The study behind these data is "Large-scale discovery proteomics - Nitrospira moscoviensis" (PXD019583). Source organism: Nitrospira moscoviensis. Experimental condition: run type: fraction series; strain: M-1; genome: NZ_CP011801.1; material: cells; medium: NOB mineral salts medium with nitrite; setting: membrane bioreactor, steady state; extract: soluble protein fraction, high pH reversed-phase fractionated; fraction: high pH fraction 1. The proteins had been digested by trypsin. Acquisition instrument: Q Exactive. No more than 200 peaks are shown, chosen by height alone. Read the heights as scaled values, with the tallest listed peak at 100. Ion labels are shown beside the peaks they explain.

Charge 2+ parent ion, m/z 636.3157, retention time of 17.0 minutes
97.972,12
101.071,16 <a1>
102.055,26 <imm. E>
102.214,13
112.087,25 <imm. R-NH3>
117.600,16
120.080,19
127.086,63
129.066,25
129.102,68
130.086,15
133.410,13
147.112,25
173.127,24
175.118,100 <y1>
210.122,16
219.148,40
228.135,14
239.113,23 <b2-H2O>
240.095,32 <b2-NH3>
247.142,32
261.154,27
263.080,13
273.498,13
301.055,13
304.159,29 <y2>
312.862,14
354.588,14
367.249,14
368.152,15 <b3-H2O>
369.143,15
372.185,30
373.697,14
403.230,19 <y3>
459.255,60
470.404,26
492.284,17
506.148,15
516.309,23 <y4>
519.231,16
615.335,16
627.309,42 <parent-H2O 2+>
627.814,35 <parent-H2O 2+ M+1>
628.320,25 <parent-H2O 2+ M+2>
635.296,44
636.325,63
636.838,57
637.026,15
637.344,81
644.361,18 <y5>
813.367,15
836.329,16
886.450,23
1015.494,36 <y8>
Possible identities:
* QQENQQLVER - 99%
Formula: C51H86N18O20
Monoisotopic mass: 1270.6266 Da
Precursor error: -7.6 ppm
Backbone bonds with an ion: 6 of 9
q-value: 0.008
From protein: Histidine kinase (NITMOv2_2557, A0A0K2GDE2)
Organism: Nitrospira moscoviensis
Residues whose order the peaks leave open: E3-Q5